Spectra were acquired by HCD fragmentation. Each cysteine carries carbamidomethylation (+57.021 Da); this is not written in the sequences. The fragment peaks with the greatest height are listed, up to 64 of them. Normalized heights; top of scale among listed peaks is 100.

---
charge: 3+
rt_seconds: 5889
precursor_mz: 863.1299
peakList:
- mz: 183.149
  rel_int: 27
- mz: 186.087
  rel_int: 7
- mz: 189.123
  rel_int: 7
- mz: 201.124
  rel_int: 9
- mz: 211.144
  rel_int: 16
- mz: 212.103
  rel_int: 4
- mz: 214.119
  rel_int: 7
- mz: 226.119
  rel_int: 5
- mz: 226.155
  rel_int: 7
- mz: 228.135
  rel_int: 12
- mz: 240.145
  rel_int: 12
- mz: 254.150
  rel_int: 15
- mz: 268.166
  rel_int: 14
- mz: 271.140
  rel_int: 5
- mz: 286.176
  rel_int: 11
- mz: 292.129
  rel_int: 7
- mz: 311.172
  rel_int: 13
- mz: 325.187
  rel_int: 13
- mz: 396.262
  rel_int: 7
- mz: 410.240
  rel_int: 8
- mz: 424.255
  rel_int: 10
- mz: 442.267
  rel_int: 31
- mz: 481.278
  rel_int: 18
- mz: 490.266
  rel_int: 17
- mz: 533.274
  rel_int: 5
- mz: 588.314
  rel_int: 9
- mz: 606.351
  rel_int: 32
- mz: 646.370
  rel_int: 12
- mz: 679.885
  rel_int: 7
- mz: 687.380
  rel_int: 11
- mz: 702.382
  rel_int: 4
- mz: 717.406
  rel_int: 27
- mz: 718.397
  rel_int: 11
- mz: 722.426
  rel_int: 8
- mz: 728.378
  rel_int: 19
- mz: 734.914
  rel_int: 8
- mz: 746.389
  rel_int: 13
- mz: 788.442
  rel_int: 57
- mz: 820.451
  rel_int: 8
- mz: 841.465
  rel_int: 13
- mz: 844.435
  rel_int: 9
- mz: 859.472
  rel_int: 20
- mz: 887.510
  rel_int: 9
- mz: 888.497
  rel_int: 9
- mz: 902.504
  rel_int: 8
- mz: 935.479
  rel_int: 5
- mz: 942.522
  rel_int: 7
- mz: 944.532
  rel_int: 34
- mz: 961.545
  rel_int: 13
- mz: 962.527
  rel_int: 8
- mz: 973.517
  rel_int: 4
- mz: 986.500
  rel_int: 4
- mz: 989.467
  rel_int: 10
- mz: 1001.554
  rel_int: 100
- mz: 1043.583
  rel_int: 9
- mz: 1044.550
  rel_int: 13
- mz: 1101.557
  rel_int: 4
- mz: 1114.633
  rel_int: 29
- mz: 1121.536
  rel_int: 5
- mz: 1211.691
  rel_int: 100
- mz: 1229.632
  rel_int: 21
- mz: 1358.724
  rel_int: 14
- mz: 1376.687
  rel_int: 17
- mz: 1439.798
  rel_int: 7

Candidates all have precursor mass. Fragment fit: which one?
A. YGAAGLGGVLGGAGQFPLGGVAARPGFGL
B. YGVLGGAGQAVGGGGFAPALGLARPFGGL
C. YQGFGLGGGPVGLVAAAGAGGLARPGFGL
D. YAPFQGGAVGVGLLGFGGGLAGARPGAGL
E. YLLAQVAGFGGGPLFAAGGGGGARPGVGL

A - YGAAGLGGVLGGAGQFPLGGVAARPGFGL. Totals of matched b and y ions: 21 for A, 6 for B, 8 for C, 2 for D and 2 for E.

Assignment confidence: 99%
Peaks accounted for: int(PL-28) at 183.149, int(GQ) at 186.087, y2 at 189.123, int(PL) at 211.144, int(GGV) at 214.119, int(GLG) at 228.135, int(PLG) at 268.166, b3 at 292.129, int(PLGG) at 325.187, int(PLGGV) at 424.255, y5 at 490.266, b6 at 533.274, y13^2 at 606.351, y6 at 646.370, y14^2 at 679.885, y7 at 717.406, b9-18 at 728.378, b9 at 746.389, y8 at 788.442, b10-18 at 841.465, b10 at 859.472, y9 at 887.510, y10 at 944.532, y21-17^2 at 962.527, b12 at 973.517, y11 at 1001.554, b13 at 1044.550, b14 at 1101.557, y12 at 1114.633, y13 at 1211.691, b15 at 1229.632, b16 at 1376.687